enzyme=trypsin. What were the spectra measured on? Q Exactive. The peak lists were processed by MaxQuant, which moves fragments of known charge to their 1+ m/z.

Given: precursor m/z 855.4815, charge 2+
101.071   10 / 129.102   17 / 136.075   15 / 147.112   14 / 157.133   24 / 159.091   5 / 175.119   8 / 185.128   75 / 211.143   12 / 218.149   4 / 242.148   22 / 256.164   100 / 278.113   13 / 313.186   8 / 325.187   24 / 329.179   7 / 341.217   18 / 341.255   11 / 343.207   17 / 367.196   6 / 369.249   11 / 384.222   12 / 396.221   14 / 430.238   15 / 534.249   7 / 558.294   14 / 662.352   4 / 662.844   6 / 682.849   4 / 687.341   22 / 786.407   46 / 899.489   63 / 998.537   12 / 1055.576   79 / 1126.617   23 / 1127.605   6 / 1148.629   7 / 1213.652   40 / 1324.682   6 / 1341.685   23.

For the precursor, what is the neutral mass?
The expression (m/z − 1.00728) × 2 evaluates to 1708.948 Da.

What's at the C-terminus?
Arginine (R).

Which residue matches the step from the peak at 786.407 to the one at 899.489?
With a residue mass of 113.084, leucine or isoleucine (L/I) matches the gap of 113.082.

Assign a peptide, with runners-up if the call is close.
IAALQSAGVIVEQSPAR [0.99]

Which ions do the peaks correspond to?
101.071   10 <Imm-Q> / 129.102   17 <none> / 136.075   15 <none> / 147.112   14 <none> / 157.133   24 <a2> / 159.091   5 <none> / 175.119   8 <y1> / 185.128   75 <b2> / 211.143   12 <none> / 218.149   4 <none> / 242.148   22 <internal LQ> / 256.164   100 <b3> / 278.113   13 <none> / 313.186   8 <internal ALQ> / 325.187   24 <none> / 329.179   7 <internal LQS> / 341.217   18 <internal AGVI> / 341.255   11 <a4> / 343.207   17 <y3> / 367.196   6 <none> / 369.249   11 <b4> / 384.222   12 <internal AALQ> / 396.221   14 <none> / 430.238   15 <y4> / 534.249   7 <none> / 558.294   14 <y5> / 662.352   4 <y13-H2O++> / 662.844   6 <y13-NH3++> / 682.849   4 <none> / 687.341   22 <y6> / 786.407   46 <y7> / 899.489   63 <y8> / 998.537   12 <none> / 1055.576   79 <y10> / 1126.617   23 <y11> / 1127.605   6 <none> / 1148.629   7 <none> / 1213.652   40 <y12> / 1324.682   6 <y13-NH3> / 1341.685   23 <none>.

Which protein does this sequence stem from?
Succinate--CoA ligase [ADP-forming] subunit alpha, mitochondrial (DASC09_052170, A0AAV5QTI8, Saccharomycopsis crataegensis), residues 296 to 312.